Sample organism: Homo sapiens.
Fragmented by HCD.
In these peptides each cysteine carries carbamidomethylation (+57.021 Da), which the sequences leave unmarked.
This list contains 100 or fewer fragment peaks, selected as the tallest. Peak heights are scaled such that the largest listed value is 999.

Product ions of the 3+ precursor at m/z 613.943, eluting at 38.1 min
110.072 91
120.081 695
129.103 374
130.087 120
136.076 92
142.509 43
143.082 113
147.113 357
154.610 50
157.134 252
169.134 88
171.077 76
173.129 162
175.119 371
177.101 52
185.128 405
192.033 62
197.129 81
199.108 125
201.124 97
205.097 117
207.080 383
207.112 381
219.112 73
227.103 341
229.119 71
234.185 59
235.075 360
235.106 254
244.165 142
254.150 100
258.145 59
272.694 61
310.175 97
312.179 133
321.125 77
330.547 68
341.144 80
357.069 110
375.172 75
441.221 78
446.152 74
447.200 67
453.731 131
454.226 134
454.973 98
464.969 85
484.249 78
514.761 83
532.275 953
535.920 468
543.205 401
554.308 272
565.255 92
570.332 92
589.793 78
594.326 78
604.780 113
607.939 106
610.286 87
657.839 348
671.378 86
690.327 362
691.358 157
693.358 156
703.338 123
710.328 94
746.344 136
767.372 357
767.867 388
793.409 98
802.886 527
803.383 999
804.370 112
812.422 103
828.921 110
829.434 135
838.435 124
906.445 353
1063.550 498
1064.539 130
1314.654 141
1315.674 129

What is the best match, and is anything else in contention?
M(ox)SPENSDPQFHLEHR (99%)

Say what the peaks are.
m/z 110.07: immonium H
m/z 120.08: immonium F
m/z 171.08: b2-CH4SO
m/z 175.12: y1
m/z 207.08: a2
m/z 235.08: b2
m/z 312.18: y2
m/z 441.22: y3
m/z 446.15: int(ENSD)
m/z 532.28: y8^2
m/z 535.92: y13^3
m/z 543.21: int(PENSD)
m/z 554.31: y4
m/z 589.79: y9^2
m/z 607.94: prec-H2O^3
m/z 690.33: y11^2
m/z 691.36: y5
m/z 746.34: y12-NH3^2
m/z 803.38: y13^2
m/z 838.44: y6
m/z 1063.55: y8